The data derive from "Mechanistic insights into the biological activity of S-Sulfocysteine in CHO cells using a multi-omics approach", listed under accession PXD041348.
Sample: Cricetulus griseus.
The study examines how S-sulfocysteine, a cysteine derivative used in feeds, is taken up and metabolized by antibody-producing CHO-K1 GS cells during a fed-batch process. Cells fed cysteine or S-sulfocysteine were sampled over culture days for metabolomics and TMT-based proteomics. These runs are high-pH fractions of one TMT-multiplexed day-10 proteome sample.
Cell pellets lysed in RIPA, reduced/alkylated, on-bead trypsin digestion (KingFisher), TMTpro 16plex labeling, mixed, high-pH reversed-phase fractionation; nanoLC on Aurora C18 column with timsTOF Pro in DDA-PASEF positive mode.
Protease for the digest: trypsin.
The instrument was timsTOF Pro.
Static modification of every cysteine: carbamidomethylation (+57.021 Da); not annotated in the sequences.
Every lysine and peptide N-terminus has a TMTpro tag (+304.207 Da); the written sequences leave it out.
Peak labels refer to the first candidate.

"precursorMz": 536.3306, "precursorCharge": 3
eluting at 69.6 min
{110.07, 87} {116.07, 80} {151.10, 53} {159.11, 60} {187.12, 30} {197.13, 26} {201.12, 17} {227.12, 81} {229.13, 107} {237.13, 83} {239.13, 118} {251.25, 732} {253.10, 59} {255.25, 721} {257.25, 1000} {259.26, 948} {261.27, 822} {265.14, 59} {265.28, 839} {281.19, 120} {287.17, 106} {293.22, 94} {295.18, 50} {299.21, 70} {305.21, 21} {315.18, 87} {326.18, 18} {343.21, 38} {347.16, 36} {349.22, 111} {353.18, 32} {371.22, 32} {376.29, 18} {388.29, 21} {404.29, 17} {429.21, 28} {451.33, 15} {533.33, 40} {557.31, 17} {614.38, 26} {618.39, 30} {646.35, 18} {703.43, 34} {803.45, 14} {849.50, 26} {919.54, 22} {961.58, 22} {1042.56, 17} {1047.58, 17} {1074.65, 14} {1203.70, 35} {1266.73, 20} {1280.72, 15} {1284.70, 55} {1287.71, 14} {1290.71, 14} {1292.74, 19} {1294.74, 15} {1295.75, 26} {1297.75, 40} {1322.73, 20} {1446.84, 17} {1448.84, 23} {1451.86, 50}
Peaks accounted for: 229.13 is y2-NH3; 305.21 is cleaved tag; 326.18 is y3-NH3; 343.21 is y3; 376.29 is a1; 404.29 is b1; 533.33 is b2; 703.43 is b4; 961.58 is y6; 1074.65 is y7; 1203.70 is y8
Leading candidate: VELGEKPAR
Confidence in the match: 0.90
Modifications: only the fixed ones; Formula: C59[13C]14H125N15[15N]4O20; Mass error: +0.0 ppm; Share of listed intensity explained: 5%; Bonds covered: 5 of 8; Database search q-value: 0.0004; Residues whose order the peaks leave open: E5-K6, P7-R9